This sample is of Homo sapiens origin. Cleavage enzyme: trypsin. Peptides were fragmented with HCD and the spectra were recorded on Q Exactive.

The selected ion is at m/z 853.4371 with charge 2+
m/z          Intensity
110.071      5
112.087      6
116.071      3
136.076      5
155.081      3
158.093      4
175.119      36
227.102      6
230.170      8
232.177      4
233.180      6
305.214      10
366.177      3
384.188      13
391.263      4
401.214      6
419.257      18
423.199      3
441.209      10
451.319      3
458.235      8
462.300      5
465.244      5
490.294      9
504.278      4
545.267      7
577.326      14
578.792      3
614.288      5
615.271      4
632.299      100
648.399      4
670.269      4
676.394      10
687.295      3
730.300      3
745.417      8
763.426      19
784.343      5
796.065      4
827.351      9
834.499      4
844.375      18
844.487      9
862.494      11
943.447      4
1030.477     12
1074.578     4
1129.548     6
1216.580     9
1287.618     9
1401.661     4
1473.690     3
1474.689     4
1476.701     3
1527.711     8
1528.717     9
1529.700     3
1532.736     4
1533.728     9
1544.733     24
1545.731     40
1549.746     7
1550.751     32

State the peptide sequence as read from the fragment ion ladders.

The precursor at m/z 853.4371, charge 2+, has a neutral mass of 1704.860 Da.

Stepping through the y ions from the C-terminus, beginning from water plus a proton (19.018):
y1 175.119: +156.101 = R
y3 401.214: +226.095 = a gap consistent with E + P
y4 458.235: +57.021 = G
y5 545.267: +87.032 = S
y6 632.299: +87.032 = S
y8 844.375: +212.076 = a gap consistent with D + P
y9 943.447: +99.072 = V
y10 1030.477: +87.030 = S
y11 1129.548: +99.071 = V
y12 1216.580: +87.032 = S
y13 1287.618: +71.038 = A
Delta (MH+ - last y): 418.25 = N with the terminal +304.21

Start at 1.007 (a proton) and follow the b series from the N-terminus:
b1 419.257: +418.250 = N with the terminal +304.21
b2 490.294: +71.037 = A
b3 577.326: +87.032 = S
b4 676.394: +99.068 = V
b5 763.426: +87.032 = S
b6 862.494: +99.068 = V
b8 1074.578: +212.084 = a gap consistent with D + P

These singly charged ions give only part of the sequence: [TMTpro]-NASVSV(212.084 Da)SSG(226.095 Da)R.

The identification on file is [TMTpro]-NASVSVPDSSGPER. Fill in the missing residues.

The gap of 212.084 is PD, calculated 212.080.
The gap of 226.095 is PE, calculated 226.095.
The peptide's calculated mass is 1704.860 Da.

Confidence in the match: 99%
Annotation:
ion	m/z
y1	175.119
y3	401.214
y4	458.235
y5	545.267
y6	632.299
y8	844.375
y9	943.447
y10	1030.477
y11	1129.548
y12	1216.580
y13	1287.618
b1	419.257
b2	490.294
b3	577.326
b4	676.394
b5	763.426
b6	862.494
b8	1074.578
y1-NH3	158.093
y3-NH3	384.188
y4-NH3	441.209
y6-H2O	614.288
y6-NH3	615.271
y7-NH3	730.300
y8-NH3	827.351
b5-H2O	745.417
b6-H2O	844.487
a1	391.263
a2	462.300
a4	648.399
a6	834.499
int. GP	155.081
int. PE	227.102
imm. R-NH3	112.087
intact tag	305.214